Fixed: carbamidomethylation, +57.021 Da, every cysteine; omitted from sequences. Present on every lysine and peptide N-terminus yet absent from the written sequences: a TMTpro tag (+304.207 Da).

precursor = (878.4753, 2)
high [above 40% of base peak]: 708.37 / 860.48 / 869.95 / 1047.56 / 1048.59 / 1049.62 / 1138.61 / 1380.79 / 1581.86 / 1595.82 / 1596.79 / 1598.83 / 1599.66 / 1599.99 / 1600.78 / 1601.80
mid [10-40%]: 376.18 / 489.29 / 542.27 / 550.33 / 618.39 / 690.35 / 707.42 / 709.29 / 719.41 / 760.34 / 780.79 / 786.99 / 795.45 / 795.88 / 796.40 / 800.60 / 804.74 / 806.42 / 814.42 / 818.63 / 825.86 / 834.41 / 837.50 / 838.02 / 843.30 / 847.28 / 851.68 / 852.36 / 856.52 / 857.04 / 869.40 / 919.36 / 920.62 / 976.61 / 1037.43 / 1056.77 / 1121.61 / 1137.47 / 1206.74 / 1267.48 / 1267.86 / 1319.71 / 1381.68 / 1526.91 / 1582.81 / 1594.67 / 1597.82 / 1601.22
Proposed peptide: ALETSLGTELFDR (almost certain)
Formula: C71[13C]7H127N17[15N]2O26 | Organism: Streptomyces formicae | Observed mass: 1754.936 Da | Residues whose order the peaks leave open: T8-E9, F11-D12
Interpreted peaks: 1581.86 b12, 1380.79 y12, 1138.61 y10, 719.41 b4, 376.18 b1, 618.39 b3, 1206.74 b9, 1037.43 y9, 837.50 y7, 550.33 y4, 1267.48 y11, 1319.71 b10, 869.40 prec-H2O 2+, 1121.61 y10-NH3, 1582.81 b12 M+1, 1381.68 y12 M+1, 919.36 b6, 806.42 b5, 976.61 b7, 489.29 b2

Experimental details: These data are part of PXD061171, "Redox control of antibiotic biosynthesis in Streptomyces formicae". The sample is from Streptomyces formicae. Sample details: material: whole-cell biomass; medium: SFM agar; time: 5 days growth. Protein digestion was performed with trypsin. Instrument: Orbitrap Eclipse, CID. Fragment masses are of low resolution, good to about 0.5 m/z.